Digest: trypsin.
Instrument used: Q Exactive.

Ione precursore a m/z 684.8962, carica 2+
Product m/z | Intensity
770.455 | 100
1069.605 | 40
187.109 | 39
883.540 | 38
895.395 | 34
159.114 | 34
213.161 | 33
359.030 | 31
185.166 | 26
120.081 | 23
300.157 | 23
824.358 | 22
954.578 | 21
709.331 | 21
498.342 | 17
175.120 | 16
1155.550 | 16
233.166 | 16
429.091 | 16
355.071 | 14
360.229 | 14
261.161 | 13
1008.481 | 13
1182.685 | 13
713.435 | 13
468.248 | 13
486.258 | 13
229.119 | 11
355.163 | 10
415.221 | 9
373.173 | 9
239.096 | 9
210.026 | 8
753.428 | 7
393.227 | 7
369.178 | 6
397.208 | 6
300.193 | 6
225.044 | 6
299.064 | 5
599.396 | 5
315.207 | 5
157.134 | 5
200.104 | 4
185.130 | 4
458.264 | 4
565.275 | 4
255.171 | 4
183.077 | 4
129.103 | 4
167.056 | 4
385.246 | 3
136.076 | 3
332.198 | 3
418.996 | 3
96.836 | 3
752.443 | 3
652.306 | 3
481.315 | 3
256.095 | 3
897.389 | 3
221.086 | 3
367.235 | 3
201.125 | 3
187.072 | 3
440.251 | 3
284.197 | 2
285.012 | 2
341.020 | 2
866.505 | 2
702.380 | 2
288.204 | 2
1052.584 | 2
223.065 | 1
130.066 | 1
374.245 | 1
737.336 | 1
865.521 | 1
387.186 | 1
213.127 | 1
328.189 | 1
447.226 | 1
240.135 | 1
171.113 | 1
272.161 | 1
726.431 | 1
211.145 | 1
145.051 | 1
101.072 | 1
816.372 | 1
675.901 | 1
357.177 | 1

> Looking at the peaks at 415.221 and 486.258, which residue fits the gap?
For a gap of 71.037, the match is alanine (A), with residue mass 71.037.

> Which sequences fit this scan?
SVIDAIGNTPLIR - confident, 99%

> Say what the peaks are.
175.120	y1+
288.204	y2+
498.342	y4+
599.396	y5+
713.435	y6+
770.455	y7+
883.540	y8+
954.578	y9+
1069.605	y10+
1182.685	y11+
187.109	b2+
300.193	b3+
415.221	b4+
486.258	b5+
481.315	y4-NH3+
752.443	y7-H2O+
753.428	y7-NH3+
865.521	y8-H2O+
866.505	y8-NH3+
1052.584	y10-NH3+
397.208	b4-H2O+
468.248	b5-H2O+
159.114	a2+
458.264	a5+
157.134	internal-AI-CO
171.113	internal-IG
185.130	internal-AI
185.166	internal-VI-CO
187.072	internal-DA
201.125	internal-ID-CO
211.145	internal-PL
213.161	internal-VI
229.119	internal-ID
300.157	internal-IDA
328.189	internal-VID
357.177	internal-DAIG